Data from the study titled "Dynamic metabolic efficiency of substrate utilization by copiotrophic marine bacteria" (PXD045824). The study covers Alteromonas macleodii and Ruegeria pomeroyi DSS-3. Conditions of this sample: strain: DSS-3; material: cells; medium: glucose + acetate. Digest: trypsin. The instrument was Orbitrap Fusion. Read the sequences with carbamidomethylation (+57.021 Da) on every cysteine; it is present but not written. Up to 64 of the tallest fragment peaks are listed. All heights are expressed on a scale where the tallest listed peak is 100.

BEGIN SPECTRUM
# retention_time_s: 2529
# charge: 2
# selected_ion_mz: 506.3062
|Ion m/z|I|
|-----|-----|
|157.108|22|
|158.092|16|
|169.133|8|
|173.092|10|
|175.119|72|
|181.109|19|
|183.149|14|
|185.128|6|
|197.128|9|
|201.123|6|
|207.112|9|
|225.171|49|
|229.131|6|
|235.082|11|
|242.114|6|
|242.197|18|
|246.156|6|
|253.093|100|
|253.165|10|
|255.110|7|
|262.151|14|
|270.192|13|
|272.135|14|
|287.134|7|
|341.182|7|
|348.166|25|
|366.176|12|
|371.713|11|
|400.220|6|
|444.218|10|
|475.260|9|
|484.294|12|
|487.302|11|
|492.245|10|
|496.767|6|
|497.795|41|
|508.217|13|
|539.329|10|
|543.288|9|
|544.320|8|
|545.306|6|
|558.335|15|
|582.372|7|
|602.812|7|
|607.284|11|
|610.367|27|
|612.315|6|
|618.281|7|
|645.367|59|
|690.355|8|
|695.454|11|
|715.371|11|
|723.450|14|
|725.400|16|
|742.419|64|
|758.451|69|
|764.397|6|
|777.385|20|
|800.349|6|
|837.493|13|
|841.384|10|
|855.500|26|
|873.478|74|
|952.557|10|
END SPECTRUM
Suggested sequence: RIPTAALNR
Conf.: near certain, 99%
Alternatives: n/a
Formula: C43H78N16O12
Precursor error: -0.7 ppm
Cleavages seen: 8 of 8
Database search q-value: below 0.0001
From protein: GTPase Der (der, Q5LR04)
Location: 380-388
Stretches of unproven order: none
Labelled peaks: 157.11 [y1-H2O], 158.09 [y1-NH3], 175.12 [y1], 242.20 [a2], 253.17 [b2-NH3], 270.19 [b2], 272.14 [y2-NH3], 341.18 [PTAA internal], 371.71 [y7++], 497.80 [prec-NH3++], 539.33 [b5], 544.32 [y5], 582.37 [a6], 610.37 [b6], 645.37 [y6], 695.45 [a7], 723.45 [b7], 725.40 [y7-NH3], 742.42 [y7], 837.49 [b8], 855.50 [y8]
Looks chimeric with: HDISAGALAR, charge 2, m/z 505.77; its peaks: 246.16 [y2], 253.09 [b2], 366.18 [b3], 558.34 [y6], 758.45 [y8], 873.48 [y9]